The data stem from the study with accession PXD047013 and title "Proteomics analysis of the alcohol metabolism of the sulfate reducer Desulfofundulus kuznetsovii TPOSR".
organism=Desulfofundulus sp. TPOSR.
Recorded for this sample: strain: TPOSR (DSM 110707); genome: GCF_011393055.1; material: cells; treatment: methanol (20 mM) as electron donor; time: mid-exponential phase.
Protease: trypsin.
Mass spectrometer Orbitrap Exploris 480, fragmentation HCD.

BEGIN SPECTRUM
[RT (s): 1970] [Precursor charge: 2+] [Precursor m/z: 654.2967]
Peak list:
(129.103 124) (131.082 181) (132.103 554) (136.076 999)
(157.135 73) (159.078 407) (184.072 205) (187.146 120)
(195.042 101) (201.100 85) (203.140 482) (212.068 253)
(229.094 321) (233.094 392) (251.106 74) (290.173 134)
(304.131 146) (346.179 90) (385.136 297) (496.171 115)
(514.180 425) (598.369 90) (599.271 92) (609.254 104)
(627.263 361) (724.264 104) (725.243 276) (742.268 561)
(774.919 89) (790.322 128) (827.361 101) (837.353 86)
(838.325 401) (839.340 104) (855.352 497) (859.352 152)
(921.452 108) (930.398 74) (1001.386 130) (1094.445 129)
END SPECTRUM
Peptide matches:
1) NNPGDDEIYSAL (0.99)
Modified residues: none
Molecular formula: C55H82N14O23
Precursor error: +8.5 ppm
Share of listed intensity explained: 77%
Bonds covered: 6 of 11
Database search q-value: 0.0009
Termini: one end was not made by the enzyme
Stretches of unproven order: P3-E7
Peak annotations:
Y immonium: 136.076
b7+: 742.268
y1+: 132.103
b8+: 855.352
y2+: 203.140
internal-PGDDE: 514.180
internal-SA: 159.078
b8-NH3+: 838.325
internal-YS-H2O: 233.094
internal-PGDDEI: 627.263
b2+: 229.094
internal-PGDD: 385.136
b7-NH3+: 725.243
b2-NH3+: 212.068
internal-SA-CO: 131.082
y3+: 290.173
b9-NH3+: 1001.386
b7-H2O+: 724.264
a8+: 827.361
a2+: 201.100
internal-YS: 251.106